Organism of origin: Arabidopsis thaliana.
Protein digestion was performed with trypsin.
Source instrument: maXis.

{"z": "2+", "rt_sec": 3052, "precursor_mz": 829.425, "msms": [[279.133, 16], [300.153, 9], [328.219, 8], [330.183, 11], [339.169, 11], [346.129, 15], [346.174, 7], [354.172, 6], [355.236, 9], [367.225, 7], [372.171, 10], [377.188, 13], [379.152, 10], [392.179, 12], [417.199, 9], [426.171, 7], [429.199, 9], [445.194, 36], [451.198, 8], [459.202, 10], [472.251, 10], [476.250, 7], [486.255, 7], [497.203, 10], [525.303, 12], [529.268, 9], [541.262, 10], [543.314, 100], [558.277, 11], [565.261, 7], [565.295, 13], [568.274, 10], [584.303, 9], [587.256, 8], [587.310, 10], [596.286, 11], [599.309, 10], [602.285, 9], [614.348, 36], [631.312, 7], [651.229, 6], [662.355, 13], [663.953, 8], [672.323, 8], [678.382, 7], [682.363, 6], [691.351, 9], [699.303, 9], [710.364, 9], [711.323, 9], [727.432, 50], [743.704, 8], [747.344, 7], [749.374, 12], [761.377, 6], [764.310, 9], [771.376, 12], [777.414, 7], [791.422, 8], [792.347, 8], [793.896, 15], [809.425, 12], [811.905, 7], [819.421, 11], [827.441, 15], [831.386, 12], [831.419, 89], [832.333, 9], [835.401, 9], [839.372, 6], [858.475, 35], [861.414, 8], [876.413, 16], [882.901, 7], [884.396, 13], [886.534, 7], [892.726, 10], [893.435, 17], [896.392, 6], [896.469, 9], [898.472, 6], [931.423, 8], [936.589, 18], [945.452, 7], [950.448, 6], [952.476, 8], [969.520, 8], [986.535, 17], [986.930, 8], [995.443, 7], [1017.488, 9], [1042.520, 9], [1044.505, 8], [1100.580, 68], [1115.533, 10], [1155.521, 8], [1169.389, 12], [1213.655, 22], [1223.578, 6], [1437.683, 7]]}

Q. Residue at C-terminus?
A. Residue: lysine (K).

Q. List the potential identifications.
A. {"VSEEINQMLAPLADK": "99%"}

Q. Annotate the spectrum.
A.
543.314	y5
1100.580	y10
727.432	y7
445.194	b4
614.348	y6
858.475	y8
1213.655	y11
986.535	y9
771.376	y14-NH3^2
525.303	y5-H2O
558.277	b5
1115.533	b10
300.153	internal-LAD
417.199	a4
1044.505	b9
969.520	y9-NH3
931.423	b8
672.323	b6

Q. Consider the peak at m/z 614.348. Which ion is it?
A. Ion: y6. m/z: 614.348. Corresponds to the last 6 residues (APLADK), charge 1+.

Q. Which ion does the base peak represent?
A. The ion observed at m/z 543.314 is y5. It represents the last 5 residues (PLADK), charge 1+.

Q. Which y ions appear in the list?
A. y5, y6, y7, y8, y9, y10 and y11.